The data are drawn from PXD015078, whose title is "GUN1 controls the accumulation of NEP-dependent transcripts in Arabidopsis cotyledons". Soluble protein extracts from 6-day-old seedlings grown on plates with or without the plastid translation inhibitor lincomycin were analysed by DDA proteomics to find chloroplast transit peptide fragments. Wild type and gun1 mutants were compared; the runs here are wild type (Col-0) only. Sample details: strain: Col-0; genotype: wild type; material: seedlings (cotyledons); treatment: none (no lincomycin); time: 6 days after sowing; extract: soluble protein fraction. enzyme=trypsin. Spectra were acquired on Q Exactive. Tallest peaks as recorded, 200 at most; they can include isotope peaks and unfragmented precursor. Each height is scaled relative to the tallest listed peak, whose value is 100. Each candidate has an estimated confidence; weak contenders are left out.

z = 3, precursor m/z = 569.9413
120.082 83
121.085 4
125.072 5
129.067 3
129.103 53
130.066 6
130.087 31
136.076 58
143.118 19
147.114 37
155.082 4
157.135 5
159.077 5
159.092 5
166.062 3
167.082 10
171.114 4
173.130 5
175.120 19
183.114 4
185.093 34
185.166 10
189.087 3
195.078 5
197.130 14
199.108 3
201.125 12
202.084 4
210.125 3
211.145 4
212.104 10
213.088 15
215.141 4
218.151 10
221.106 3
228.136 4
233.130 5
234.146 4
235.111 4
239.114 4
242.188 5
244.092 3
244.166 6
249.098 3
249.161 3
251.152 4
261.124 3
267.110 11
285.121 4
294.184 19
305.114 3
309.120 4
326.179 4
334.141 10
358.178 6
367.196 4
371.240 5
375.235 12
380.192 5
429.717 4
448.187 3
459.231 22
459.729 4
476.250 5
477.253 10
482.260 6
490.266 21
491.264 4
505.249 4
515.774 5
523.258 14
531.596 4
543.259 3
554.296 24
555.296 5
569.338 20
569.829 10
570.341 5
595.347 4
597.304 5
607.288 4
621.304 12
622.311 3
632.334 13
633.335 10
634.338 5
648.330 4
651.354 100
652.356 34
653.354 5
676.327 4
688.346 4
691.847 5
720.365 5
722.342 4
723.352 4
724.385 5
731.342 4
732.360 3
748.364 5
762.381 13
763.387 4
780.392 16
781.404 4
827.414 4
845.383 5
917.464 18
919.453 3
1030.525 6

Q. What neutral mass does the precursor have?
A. The calculation (m/z − 1.00728) × 3 returns 1706.802 Da.

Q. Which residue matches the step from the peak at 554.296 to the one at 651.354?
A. The distance between the peaks is 97.058, which fits the residue mass of proline (P), 97.053.

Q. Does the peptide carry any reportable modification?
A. Negative.

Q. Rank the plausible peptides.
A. DPNSTYIHEPPYFK
Est. probability: 0.99
Competing matches: none in contention

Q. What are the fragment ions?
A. {"651.354": "y5+", "120.082": "F immonium", "136.076": "Y immonium", "129.103": "y1-H2O+", "147.114": "y1+", "185.093": "a2+", "652.356": "y5+ iso1", "130.087": "y1-NH3+", "554.296": "y4+", "459.231": "y7++", "294.184": "y2+", "917.464": "y7+", "780.392": "y6+", "213.088": "b2+", "762.381": "y6-H2O+", "267.110": "int(HE)", "212.104": "int(PN)", "358.178": "int(PPY)", "1030.525": "y8+", "380.192": "int(IHE)", "195.078": "b2-H2O+", "515.774": "y8++", "748.364": "y12++", "653.354": "y5+ iso2", "555.296": "y4+ iso1", "597.304": "y9++", "233.130": "int(PY-CO)", "505.249": "int(PPYF)", "326.179": "y5++", "459.729": "y7++ iso1", "531.596": "y13+++", "251.152": "int(IH)", "121.085": "F immonium iso1", "309.120": "b3-H2O+", "763.387": "y6-H2O+ iso1", "202.084": "int(NS)", "239.114": "int(HE-CO)", "249.098": "int(HE-H2O)", "189.087": "int(ST)", "543.259": "int(YIHE)", "261.124": "int(PY)"}